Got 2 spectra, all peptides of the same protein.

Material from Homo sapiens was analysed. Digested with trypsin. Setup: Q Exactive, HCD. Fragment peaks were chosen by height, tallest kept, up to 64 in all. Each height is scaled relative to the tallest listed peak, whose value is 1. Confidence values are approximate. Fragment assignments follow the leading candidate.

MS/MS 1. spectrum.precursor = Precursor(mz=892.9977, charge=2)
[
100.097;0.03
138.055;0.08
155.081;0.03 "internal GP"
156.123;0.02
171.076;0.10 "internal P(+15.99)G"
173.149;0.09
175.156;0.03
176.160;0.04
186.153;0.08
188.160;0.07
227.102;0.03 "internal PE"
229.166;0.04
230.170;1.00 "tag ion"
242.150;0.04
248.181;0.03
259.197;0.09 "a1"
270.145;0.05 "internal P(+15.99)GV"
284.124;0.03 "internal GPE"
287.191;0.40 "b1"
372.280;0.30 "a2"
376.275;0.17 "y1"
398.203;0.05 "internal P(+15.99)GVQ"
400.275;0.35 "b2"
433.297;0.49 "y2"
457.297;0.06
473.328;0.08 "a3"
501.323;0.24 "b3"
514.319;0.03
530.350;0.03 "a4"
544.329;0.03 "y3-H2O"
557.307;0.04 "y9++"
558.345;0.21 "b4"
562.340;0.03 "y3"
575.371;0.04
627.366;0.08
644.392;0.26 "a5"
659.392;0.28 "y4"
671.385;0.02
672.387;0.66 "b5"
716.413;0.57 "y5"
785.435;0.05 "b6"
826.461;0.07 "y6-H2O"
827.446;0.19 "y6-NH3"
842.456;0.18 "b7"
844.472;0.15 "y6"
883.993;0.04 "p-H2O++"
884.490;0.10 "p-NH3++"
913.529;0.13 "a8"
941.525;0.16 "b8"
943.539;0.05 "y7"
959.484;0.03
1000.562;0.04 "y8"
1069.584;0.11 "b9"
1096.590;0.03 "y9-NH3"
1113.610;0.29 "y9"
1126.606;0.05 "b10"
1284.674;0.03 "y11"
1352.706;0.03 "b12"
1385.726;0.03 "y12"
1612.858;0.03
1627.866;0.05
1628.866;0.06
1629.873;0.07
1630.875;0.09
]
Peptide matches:
#1 (+229.16)-GLTGNP(+15.99)GVQGPEGK(+229.16) (fairly high, 90%)

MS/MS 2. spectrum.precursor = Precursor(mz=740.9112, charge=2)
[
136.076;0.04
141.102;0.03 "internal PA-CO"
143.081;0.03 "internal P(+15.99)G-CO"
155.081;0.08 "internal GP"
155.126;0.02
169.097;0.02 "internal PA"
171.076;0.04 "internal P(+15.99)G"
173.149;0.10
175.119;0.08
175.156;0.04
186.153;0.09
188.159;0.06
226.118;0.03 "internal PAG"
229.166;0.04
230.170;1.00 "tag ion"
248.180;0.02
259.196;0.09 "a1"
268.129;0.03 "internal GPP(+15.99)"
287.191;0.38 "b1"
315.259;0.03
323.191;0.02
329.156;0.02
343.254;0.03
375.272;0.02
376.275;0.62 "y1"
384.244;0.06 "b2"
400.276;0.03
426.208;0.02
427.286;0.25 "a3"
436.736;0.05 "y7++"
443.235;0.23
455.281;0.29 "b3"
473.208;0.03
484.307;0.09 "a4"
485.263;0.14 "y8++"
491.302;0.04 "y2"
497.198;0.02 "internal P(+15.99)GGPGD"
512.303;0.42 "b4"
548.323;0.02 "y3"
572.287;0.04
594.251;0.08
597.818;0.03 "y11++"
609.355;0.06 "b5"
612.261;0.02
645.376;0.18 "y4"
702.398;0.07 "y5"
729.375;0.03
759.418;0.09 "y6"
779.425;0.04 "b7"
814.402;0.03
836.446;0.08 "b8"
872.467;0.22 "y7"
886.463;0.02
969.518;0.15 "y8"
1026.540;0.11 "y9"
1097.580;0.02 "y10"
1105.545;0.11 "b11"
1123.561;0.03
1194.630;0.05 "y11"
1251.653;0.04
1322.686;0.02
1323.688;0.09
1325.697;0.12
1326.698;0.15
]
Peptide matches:
#1 (+229.16)-GPAGPP(+15.99)GGPGDK(+229.16) (fairly high, 90%)

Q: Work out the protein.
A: Collagen alpha-2(V) chain (COL5A2, P05997).

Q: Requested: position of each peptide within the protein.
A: GLTGNPGVQGPEGK (573-586), GPAGPPGGPGDK (957-968).

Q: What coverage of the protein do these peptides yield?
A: Residues covered: 26; residues in the protein: 1499; coverage: 2%.